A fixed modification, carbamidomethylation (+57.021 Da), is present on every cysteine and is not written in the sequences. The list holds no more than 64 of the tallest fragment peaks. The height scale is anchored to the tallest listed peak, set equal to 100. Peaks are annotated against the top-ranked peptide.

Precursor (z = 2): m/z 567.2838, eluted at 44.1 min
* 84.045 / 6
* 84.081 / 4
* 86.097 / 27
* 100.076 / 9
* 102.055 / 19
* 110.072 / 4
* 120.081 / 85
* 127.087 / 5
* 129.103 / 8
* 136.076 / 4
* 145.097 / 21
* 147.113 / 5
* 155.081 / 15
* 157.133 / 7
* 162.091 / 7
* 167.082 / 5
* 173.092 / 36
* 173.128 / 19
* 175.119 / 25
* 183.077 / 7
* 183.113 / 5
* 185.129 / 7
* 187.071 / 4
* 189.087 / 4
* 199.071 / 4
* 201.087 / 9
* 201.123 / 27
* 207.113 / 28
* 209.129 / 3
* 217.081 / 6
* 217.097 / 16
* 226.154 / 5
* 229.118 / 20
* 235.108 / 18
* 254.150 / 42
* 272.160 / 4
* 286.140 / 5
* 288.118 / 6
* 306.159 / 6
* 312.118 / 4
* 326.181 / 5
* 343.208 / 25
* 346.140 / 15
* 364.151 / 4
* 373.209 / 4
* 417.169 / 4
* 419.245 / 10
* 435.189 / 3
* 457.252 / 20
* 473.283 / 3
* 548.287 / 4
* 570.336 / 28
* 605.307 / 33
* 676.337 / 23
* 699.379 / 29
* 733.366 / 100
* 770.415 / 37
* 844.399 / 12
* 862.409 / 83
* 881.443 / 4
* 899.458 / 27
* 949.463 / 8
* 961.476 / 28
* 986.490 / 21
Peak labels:
175.119: y1
306.159: y2
419.245: y3
548.287: y4
605.307: y5
733.366: y7
862.409: y8
961.476: y9
173.092: b2
272.160: b3
844.399: y8-H2O
155.081: b2-H2O
254.150: b3-H2O
145.097: a2
173.128: internal-TV-CO
183.113: internal-TV-H2O
187.071: internal-EG
201.123: internal-TV
229.118: internal-VE
286.140: internal-VEG
84.045: immonium E-H2O
86.097: immonium L/I
102.055: immonium E
Candidate: ATVEGAGELMR
ID confidence: 99%
Lower-ranked matches: nothing close
Formula: C46H80N14O17S
Calculated mass: 1132.5547 Da
Bonds covered: 8 of 10
Observed mass: 1132.553 Da

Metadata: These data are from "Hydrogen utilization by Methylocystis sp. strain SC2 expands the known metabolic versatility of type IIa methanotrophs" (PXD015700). Sample from Methylocystis hydrogenophila. The sample: strain: SC2; material: cells. Protein cleavage by trypsin. Instrument used: Q Exactive.